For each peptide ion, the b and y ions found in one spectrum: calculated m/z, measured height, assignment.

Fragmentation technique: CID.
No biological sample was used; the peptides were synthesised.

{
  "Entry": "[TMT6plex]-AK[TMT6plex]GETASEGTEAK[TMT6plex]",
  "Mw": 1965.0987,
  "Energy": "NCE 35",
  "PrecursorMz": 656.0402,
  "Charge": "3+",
  "ms2": {"301.207": [60, "b1"],"329.736": [50, "b2++"],"339.205": [30, "y4++"],"358.247": [80, "b3++"],"367.716": [20, "y5++"],"376.276": [430, "y1"],"422.768": [490, "b4++"],"432.237": [50, "y6++"],"447.313": [850, "y2"],"473.292": [300, "b5++"],"475.753": [10, "y7++"],"508.811": [550, "b6++"],"511.272": [40, "y8++"],"552.327": [510, "b7++"],"561.796": [30, "y9++"],"576.355": [420, "y3"],"616.848": [1000, "b8++"],"626.317": [180, "y10++"],"645.359": [350, "b9++"],"677.403": [210, "y4"],"695.883": [420, "b10++"],"715.487": [40, "b3"],"734.425": [640, "y5"],"760.404": [710, "b11++"],"795.922": [460, "b12++"],"833.457": [100, "y12++"],"844.529": [70, "b4"],"863.467": [260, "y6"],"945.577": [50, "b5"],"950.499": [260, "y7"],"1016.614": [90, "b6"],"1021.536": [90, "y8"],"1103.646": [30, "b7"],"1122.584": [70, "y9"],"1232.689": [30, "b8"],"1251.627": [20, "y10"],"1289.710": [30, "b9"],"1308.648": [20, "y11"]}
}

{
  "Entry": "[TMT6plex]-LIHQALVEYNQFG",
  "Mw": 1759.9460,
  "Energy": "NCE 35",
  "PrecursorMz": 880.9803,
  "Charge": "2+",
  "ms2": {"343.254": [40, "b1"],"351.166": [20, "y3"],"453.292": [130, "b6++"],"456.338": [70, "b2"],"465.209": [30, "y4"],"502.826": [110, "b7++"],"567.348": [260, "b8++"],"593.397": [120, "b3"],"628.273": [40, "y5"],"648.879": [210, "b9++"],"705.901": [320, "b10++"],"721.456": [140, "b4"],"757.315": [60, "y6"],"769.930": [1000, "b11++"],"792.493": [210, "b5"],"843.464": [590, "b12++"],"856.384": [40, "y7"],"905.577": [340, "b6"],"969.468": [20, "y8"],"1004.645": [700, "b7"],"1040.505": [20, "y9"],"1133.688": [380, "b8"],"1168.563": [30, "y10"],"1296.751": [230, "b9"],"1305.622": [30, "y11"],"1410.794": [100, "b10"]}
}

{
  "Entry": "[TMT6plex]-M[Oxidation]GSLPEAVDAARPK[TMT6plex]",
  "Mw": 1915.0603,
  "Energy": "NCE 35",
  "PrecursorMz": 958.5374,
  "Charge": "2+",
  "ms2": {"473.328": [83, "y2"],"634.343": [83, "b4"],"698.411": [167, "y11++"],"770.438": [83, "y13++"],"771.504": [1000, "y5"],"886.531": [83, "y6"],"1056.636": [83, "y8"],"1145.571": [250, "b9"],"1282.732": [417, "y10"]}
}

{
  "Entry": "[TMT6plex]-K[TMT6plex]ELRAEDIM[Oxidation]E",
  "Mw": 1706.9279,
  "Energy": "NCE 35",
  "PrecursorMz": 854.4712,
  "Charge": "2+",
  "ms2": {"528.850": [20, "b5++"],"587.428": [40, "b1"],"593.371": [110, "b6++"],"650.885": [1000, "b7++"],"652.249": [30, "y5"],"707.427": [160, "b8++"],"716.471": [160, "b2"],"723.287": [20, "y6"],"780.945": [150, "b9++"],"829.555": [20, "b3"],"985.656": [30, "b4"],"992.472": [70, "y8"],"1121.514": [10, "y9"],"1300.763": [20, "b7"],"1413.847": [10, "b8"]}
}

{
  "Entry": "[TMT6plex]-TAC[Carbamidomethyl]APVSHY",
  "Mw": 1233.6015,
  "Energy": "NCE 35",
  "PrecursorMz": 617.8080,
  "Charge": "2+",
  "ms2": {"182.081": [20, "y1"],"253.124": [20, "y4++"],"301.650": [150, "y5++"],"319.140": [260, "y2"],"331.218": [30, "b1"],"402.255": [30, "b2"],"406.172": [300, "y3"],"505.241": [40, "y4"],"527.271": [1000, "b8++"],"562.286": [110, "b3"],"602.293": [220, "y5"],"633.323": [430, "b4"],"673.330": [30, "y6"],"730.376": [50, "b5"],"829.444": [830, "b6"],"833.361": [10, "y7"],"904.398": [40, "y8"],"916.476": [880, "b7"],"1053.535": [20, "b8"]}
}

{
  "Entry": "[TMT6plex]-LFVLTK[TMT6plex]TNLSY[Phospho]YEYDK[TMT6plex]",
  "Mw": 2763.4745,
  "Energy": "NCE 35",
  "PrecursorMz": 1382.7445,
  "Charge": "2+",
  "ms2": {"490.323": [390, "b2"],"491.303": [200, "y2"],"589.391": [510, "b3"],"654.366": [500, "y3"],"688.439": [30, "b8++"],"695.312": [30, "y8++"],"702.475": [450, "b4"],"744.981": [40, "b9++"],"783.409": [250, "y4"],"788.497": [60, "b10++"],"802.858": [70, "y10++"],"803.523": [260, "b5"],"910.012": [120, "b11++"],"946.472": [430, "y5"],"981.487": [170, "y11++"],"991.544": [100, "b12++"],"1032.011": [160, "y12++"],"1056.065": [240, "b13++"],"1088.553": [460, "y13++"],"1137.597": [160, "b14++"],"1138.087": [250, "y14++"],"1160.781": [1000, "b6"],"1189.502": [360, "y6"],"1195.110": [990, "b15++"],"1211.621": [430, "y15++"],"1261.828": [680, "b7"],"1276.534": [670, "y7"],"1389.618": [90, "y8"],"1488.955": [650, "b9"],"1503.661": [500, "y9"],"1575.987": [200, "b10"],"1604.708": [730, "y10"],"1819.017": [70, "b11"],"1961.966": [200, "y11"],"1982.080": [90, "b12"]}
}

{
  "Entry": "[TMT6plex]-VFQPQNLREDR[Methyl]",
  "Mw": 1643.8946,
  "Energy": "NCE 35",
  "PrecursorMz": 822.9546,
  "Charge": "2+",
  "ms2": {"304.162": [120, "y2"],"329.239": [100, "b1"],"351.698": [30, "y5++"],"408.720": [20, "y6++"],"433.204": [20, "y3"],"476.307": [80, "b2"],"521.275": [40, "y8++"],"589.305": [20, "y4"],"604.366": [230, "b3"],"606.856": [70, "b8++"],"658.839": [40, "y10++"],"671.377": [20, "b9++"],"701.418": [50, "b4"],"702.389": [50, "y5"],"728.891": [1000, "b10++"],"816.432": [90, "y6"],"829.477": [30, "b5"],"943.520": [40, "b6"],"944.491": [30, "y7"],"1041.544": [90, "y8"],"1056.604": [30, "b7"],"1169.602": [30, "y9"],"1212.705": [50, "b8"],"1316.671": [30, "y10"],"1341.748": [230, "b9"],"1456.775": [940, "b10"]}
}

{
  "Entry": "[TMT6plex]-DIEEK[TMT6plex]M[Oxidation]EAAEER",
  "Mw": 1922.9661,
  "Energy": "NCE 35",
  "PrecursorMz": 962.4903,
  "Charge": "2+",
  "ms2": {"304.162": [110, "y2"],"345.197": [50, "b1"],"433.204": [20, "y3"],"458.281": [40, "b2"],"504.241": [20, "y4"],"575.278": [200, "y5"],"587.324": [100, "b3"],"604.811": [20, "y8++"],"669.332": [90, "y9++"],"675.355": [10, "b7++"],"704.321": [10, "y6"],"716.366": [150, "b4"],"733.853": [20, "y10++"],"746.392": [40, "b9++"],"790.395": [1000, "y11++"],"810.913": [20, "b10++"],"851.356": [100, "y7"],"875.435": [80, "b11++"],"1073.624": [60, "b5"],"1208.614": [90, "y8"],"1220.660": [20, "b6"],"1337.657": [80, "y9"],"1349.702": [140, "b7"],"1420.739": [20, "b8"],"1466.699": [40, "y10"],"1491.776": [10, "b9"],"1579.783": [60, "y11"],"1620.819": [200, "b10"],"1749.862": [140, "b11"]}
}

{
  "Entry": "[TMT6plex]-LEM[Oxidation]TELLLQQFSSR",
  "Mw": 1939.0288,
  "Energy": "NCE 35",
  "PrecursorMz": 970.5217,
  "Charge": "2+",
  "ms2": {"343.254": [536, "b1"],"349.183": [98, "y3"],"433.230": [49, "y7++"],"472.297": [805, "b2"],"489.772": [219, "y8++"],"496.251": [317, "y4"],"546.314": [98, "y9++"],"610.835": [146, "y10++"],"619.332": [195, "b3"],"624.310": [463, "y5"],"661.359": [98, "y11++"],"720.380": [146, "b4"],"734.877": [195, "y12++"],"752.369": [829, "y6"],"799.398": [219, "y13++"],"849.423": [683, "b5"],"865.453": [1000, "y7"],"978.537": [488, "y8"],"1075.591": [659, "b7"],"1091.621": [805, "y9"],"1188.675": [561, "b8"],"1220.663": [512, "y10"],"1316.733": [244, "b9"],"1321.711": [610, "y11"],"1444.792": [195, "b10"],"1468.746": [366, "y12"],"1591.860": [146, "b11"],"1597.789": [488, "y13"],"1678.892": [73, "b12"],"1765.924": [195, "b13"]}
}

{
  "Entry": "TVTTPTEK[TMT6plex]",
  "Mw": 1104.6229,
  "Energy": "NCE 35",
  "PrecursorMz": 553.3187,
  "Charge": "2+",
  "ms2": {"201.123": [110, "b2"],"302.171": [60, "b3"],"352.213": [510, "y4++"],"376.276": [110, "y1"],"402.737": [80, "y5++"],"403.219": [250, "b4"],"453.261": [360, "y6++"],"500.271": [20, "b5"],"502.795": [30, "y7++"],"505.318": [100, "y2"],"601.319": [20, "b6"],"606.366": [20, "y3"],"703.419": [1000, "y4"],"730.362": [60, "b7"],"804.466": [100, "y5"],"905.514": [230, "y6"]}
}

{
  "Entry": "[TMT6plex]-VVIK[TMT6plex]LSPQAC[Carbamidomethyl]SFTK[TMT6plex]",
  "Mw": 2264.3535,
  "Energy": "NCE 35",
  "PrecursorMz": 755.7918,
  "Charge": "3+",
  "ms2": {"329.239": [150, "b1"],"376.276": [130, "y1"],"428.307": [120, "b2"],"436.231": [40, "y5++"],"449.828": [220, "b4++"],"477.323": [150, "y2"],"506.370": [240, "b5++"],"535.779": [160, "y7++"],"541.391": [120, "b3"],"549.886": [1000, "b6++"],"584.305": [180, "y8++"],"598.413": [10, "b7++"],"624.392": [140, "y3"],"627.821": [10, "y9++"],"662.442": [480, "b8++"],"684.363": [50, "y10++"],"697.960": [250, "b9++"],"711.424": [250, "y4"],"777.976": [150, "b10++"],"821.492": [130, "b11++"],"862.992": [160, "y11++"],"871.455": [260, "y5"],"895.026": [80, "b12++"],"898.649": [70, "b4"],"919.534": [230, "y12++"],"942.492": [260, "y6"],"945.550": [100, "b13++"],"969.068": [460, "y13++"],"1011.733": [80, "b5"],"1070.550": [60, "y7"],"1098.765": [210, "b6"],"1167.603": [490, "y8"],"1254.635": [130, "y9"],"1323.876": [10, "b8"],"1367.719": [50, "y10"],"1394.914": [10, "b9"]}
}

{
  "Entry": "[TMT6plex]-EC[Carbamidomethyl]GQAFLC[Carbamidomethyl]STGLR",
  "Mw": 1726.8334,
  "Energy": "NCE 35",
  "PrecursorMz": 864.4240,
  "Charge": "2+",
  "ms2": {"288.203": [28, "y2"],"345.224": [338, "y3"],"359.213": [310, "b1"],"446.272": [70, "y4"],"477.247": [28, "y8++"],"519.243": [310, "b2"],"533.304": [225, "y5"],"576.265": [253, "b3"],"576.795": [28, "y10++"],"605.306": [28, "y11++"],"685.321": [70, "y12++"],"693.335": [324, "y6"],"704.323": [761, "b4"],"775.361": [662, "b5"],"806.419": [479, "y7"],"922.429": [958, "b6"],"953.487": [437, "y8"],"1024.524": [563, "y9"],"1035.513": [1000, "b7"],"1152.583": [211, "y10"],"1195.544": [394, "b8"],"1209.604": [563, "y11"],"1282.576": [127, "b9"],"1369.635": [591, "y12"],"1383.623": [155, "b10"],"1440.645": [113, "b11"],"1553.729": [225, "b12"]}
}